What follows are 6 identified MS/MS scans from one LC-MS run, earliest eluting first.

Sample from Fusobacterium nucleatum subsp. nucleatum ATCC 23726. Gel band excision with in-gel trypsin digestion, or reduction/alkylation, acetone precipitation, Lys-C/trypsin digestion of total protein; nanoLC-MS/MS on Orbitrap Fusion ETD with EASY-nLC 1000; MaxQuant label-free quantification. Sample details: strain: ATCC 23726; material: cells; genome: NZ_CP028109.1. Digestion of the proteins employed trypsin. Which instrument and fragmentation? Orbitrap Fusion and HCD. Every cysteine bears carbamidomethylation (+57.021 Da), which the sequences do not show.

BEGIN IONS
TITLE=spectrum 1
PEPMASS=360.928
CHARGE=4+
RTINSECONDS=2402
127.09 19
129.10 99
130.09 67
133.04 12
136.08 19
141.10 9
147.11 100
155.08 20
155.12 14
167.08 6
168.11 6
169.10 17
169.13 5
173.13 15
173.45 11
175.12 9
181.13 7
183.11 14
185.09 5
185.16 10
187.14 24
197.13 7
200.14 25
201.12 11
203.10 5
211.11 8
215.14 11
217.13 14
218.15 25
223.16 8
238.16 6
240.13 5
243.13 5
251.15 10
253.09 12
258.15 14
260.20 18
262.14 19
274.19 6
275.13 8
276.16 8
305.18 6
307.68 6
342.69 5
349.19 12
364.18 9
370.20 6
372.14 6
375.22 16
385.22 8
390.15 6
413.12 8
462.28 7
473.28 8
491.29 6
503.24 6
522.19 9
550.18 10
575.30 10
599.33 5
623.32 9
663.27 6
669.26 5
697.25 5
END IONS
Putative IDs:
1) KGPFCDHHLMAK (0.90)
Fragment annotation: y1-H2O = 129.10, y1-NH3 = 130.09, imm(C(cam)) = 133.04, y1 = 147.11, b2-H2O = 168.11, b2-NH3 = 169.10, y2-H2O = 200.14, y2-NH3 = 201.12, y2 = 218.15, y3 = 349.19, internal-DHH = 390.15, internal-CDH = 413.12, y4 = 462.28, internal-DHHL = 503.24, internal-CDHH = 550.18, y5 = 599.33

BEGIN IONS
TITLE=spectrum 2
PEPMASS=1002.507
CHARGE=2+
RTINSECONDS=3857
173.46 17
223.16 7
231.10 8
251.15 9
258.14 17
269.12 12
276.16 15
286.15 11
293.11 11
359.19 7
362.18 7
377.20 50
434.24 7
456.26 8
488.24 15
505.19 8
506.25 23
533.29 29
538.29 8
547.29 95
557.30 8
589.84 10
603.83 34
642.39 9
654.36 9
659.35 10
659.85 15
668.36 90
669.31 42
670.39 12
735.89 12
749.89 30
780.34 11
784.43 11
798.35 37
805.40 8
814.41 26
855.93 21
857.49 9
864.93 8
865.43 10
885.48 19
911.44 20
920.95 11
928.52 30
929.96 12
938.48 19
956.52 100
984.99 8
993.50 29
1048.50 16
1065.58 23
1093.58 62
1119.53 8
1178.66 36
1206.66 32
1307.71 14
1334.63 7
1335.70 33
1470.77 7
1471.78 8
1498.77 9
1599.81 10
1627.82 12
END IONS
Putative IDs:
1) ERGITINTAHIEYETEK (0.98)
Fragment annotation: internal-HI-CO = 223.16, internal-ET = 231.10, internal-HI = 251.15, y2-H2O = 258.14, b2-NH3 = 269.12, y2 = 276.16, b2 = 286.15, internal-EY = 293.11, y3-H2O = 359.19, y3 = 377.20, b8-H2O^2 = 434.24, b4 = 456.26, y4-H2O = 488.24, y4 = 506.25, b10-H2O^2 = 538.29, b10^2 = 547.29, b5 = 557.30, b11^2 = 603.83, a6 = 642.39, b12-H2O^2 = 659.35, b12-NH3^2 = 659.85, b12^2 = 668.36, y5 = 669.31, b6 = 670.39, b13^2 = 749.89, y6-H2O = 780.34, b7 = 784.43, y6 = 798.35, b14-H2O^2 = 805.40, b14^2 = 814.41, b15-H2O^2 = 855.93, a8 = 857.49, b15^2 = 864.93, b15^2 iso1 = 865.43, b8 = 885.48, y7 = 911.44, a9 = 928.52, b9 = 956.52, precursor-H2O^2 = 993.50, y8 = 1048.50, a10 = 1065.58, b10 = 1093.58, y9 = 1119.53, a11 = 1178.66, b11 = 1206.66, a12 = 1307.71, y11 = 1334.63, b12 = 1335.70, a13 = 1470.77, a13 iso1 = 1471.78, b13 = 1498.77, a14 = 1599.81, b14 = 1627.82

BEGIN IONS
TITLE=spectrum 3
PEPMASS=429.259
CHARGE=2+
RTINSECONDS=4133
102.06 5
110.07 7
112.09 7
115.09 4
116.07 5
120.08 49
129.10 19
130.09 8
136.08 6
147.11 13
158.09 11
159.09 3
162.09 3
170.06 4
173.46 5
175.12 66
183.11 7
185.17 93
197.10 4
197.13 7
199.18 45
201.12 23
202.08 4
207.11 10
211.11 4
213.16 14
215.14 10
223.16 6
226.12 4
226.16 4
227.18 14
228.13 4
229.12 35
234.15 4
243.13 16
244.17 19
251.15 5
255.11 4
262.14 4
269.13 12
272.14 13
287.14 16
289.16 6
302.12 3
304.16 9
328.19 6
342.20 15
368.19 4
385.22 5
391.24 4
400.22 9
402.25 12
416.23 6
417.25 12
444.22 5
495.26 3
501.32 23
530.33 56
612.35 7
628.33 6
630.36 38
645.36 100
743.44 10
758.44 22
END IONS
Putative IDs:
1) VIDLIER (0.99)
Fragment annotation: imm(E) = 102.06, imm(R-NH3) = 112.09, y1-NH3 = 158.09, y1 = 175.12, a2 = 185.17, internal-ID-CO = 201.12, b2 = 213.16, internal-IE-CO = 215.14, internal-ID = 229.12, internal-IE = 243.13, y2-NH3 = 287.14, y2 = 304.16, b3 = 328.19, internal-IDL = 342.20, y3-NH3 = 400.22, y3 = 417.25, y4 = 530.33, y5-NH3 = 628.33, y5 = 645.36, y6 = 758.44
Probable co-eluting peptide: LLEVLNR/2 at m/z 428.77, with b2 = 227.18, y2 = 289.16, y3 = 402.25, y4 = 501.32, y5 = 630.36, y6 = 743.44

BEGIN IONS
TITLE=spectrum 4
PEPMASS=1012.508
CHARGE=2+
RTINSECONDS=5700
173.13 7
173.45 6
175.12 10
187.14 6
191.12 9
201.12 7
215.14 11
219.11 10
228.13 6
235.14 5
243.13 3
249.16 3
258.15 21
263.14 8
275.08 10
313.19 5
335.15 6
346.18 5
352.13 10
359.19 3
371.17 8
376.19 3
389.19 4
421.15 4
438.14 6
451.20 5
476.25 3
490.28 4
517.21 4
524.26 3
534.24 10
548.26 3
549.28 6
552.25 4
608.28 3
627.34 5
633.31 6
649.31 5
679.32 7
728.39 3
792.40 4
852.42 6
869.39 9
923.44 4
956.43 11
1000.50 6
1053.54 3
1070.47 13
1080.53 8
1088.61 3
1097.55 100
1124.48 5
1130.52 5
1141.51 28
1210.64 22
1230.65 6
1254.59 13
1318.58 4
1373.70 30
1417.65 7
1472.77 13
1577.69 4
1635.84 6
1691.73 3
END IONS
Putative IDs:
1) SIGMYVYLPGNTTHAIMR (0.99)
Fragment annotation: a2 = 173.13, y1 = 175.12, b2 = 201.12, internal-YV-CO = 235.14, b3 = 258.15, internal-YV = 263.14, internal-GMY = 352.13, b4-H2O = 371.17, b4 = 389.19, internal-GMYV = 451.20, y4 = 490.28, a5 = 524.26, b5-H2O = 534.24, y10^2 = 549.28, b5 = 552.25, internal-PGNTTH = 608.28, y5 = 627.34, b6-H2O = 633.31, y6 = 728.39, y9 = 1000.50, y10-NH3 = 1080.53, y10 = 1097.55, y11 = 1210.64, y12 = 1373.70, y13 = 1472.77, y14 = 1635.84

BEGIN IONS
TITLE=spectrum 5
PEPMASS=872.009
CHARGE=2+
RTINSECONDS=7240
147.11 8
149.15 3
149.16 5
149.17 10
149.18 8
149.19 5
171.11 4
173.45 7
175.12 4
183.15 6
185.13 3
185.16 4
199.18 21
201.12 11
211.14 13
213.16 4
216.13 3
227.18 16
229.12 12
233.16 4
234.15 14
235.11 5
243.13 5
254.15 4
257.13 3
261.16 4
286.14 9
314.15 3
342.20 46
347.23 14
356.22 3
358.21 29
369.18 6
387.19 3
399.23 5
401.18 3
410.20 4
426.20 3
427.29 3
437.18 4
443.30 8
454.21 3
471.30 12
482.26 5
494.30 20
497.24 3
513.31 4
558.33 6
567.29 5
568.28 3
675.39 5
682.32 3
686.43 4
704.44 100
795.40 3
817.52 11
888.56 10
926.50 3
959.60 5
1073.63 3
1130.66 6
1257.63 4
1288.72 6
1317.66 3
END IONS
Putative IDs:
1) ILDLGTGNAAIPLFLSK (0.99)
Fragment annotation: y1 = 147.11, internal-LG = 171.11, internal-IP-CO = 183.15, internal-AI = 185.13, a2 = 199.18, internal-LS = 201.12, internal-IP = 211.14, y2-H2O = 216.13, b2 = 227.18, internal-LD = 229.12, internal-LF-CO = 233.16, y2 = 234.15, internal-NAA = 257.13, internal-LF = 261.16, internal-DLG = 286.14, internal-GNAA = 314.15, b3 = 342.20, y3 = 347.23, internal-PLF = 358.21, internal-DLGT = 387.19, internal-LDLG = 399.23, y9-H2O^2 = 471.30, y4 = 494.30, internal-PLFLS = 558.33, y6-H2O = 686.43, y6 = 704.44, y7 = 817.52, y8 = 888.56, b10 = 926.50, y9 = 959.60, y10 = 1073.63, y11 = 1130.66, y13 = 1288.72

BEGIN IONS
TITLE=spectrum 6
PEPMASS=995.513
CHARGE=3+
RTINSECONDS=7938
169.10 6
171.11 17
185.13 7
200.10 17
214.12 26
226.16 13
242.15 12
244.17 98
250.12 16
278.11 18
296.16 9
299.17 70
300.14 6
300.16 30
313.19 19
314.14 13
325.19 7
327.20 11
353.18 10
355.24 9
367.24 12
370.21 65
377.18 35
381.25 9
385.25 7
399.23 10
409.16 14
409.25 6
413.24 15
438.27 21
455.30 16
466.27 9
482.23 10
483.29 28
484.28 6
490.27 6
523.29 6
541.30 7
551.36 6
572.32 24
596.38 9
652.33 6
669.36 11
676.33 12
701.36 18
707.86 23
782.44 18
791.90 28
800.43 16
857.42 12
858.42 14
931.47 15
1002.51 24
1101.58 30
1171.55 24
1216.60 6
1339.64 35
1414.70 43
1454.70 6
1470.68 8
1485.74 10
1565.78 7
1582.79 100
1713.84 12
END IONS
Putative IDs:
1) GIQALLDAIVNYMPAPTDVAMVEGRDPK (0.99)
Fragment annotation: internal-PA = 169.10, b2 = 171.11, internal-AL = 185.13, internal-QA = 200.10, internal-VN = 214.12, y2-H2O = 226.16, internal-IQ = 242.15, y2 = 244.17, internal-NY-CO = 250.12, internal-NY = 278.11, b3 = 299.17, internal-MPA = 300.14, internal-LDA = 300.16, internal-IQA = 313.19, internal-PTD = 314.14, internal-IVN = 327.20, b4-NH3 = 353.18, b4 = 370.21, internal-VNY = 377.18, internal-DAIV = 399.23, internal-NYM = 409.16, internal-ALLD = 413.24, a5 = 455.30, b5-NH3 = 466.27, internal-PAPTD = 482.23, b5 = 483.29, internal-IVNY = 490.27, y5 = 572.32, b6 = 596.38, y6 = 701.36, y13^2 = 707.86, b8 = 782.44, y15^2 = 791.90, y7 = 800.43, y16^2 = 857.42, y8 = 931.47, y9 = 1002.51, y10 = 1101.58, y11 = 1216.60, y13 = 1414.70, y14 = 1485.74, y15-NH3 = 1565.78, y15 = 1582.79, y16 = 1713.84